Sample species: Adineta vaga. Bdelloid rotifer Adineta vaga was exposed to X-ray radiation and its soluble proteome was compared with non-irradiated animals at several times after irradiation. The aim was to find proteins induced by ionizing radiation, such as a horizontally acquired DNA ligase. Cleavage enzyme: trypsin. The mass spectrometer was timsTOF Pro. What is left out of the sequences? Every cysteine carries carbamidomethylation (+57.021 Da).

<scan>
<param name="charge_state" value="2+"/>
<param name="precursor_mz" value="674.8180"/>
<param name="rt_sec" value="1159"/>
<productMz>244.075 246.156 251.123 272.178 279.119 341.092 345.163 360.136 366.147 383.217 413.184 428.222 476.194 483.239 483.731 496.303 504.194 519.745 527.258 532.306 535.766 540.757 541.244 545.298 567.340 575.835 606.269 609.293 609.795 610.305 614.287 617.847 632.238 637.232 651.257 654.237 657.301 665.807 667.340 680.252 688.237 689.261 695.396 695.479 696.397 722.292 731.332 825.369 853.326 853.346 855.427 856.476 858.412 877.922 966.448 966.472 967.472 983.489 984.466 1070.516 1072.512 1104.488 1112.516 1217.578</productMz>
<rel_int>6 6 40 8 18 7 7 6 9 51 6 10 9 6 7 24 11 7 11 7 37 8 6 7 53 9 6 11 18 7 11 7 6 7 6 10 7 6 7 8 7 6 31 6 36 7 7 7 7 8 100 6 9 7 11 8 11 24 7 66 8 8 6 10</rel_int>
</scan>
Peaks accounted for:
y2: 246.156
a2: 251.123
b2: 279.119
internal-CQA: 360.136
b3: 366.147
y3: 383.217
y7(2+): 428.222
b4-18: 476.194
y8-17(2+): 483.731
y4: 496.303
y9-17(2+): 527.258
y9(2+): 535.766
y5: 567.340
y10(2+): 609.293
b5: 654.237
precursor-18(2+): 665.807
y6: 695.396
b7: 853.326
y7: 855.427
y8-17: 966.448
y8: 983.489
y9: 1070.516
y10: 1217.578
Proposed sequence: MFSQCQAIHAR, confident, 99%
Mods: only the fixed ones
Mass error: +2.8 ppm
Explained intensity: 62%
Bond coverage: 9 of 10
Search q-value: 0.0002
Termini: one end was not made by the enzyme
Residues the ladder does not order: A10-R11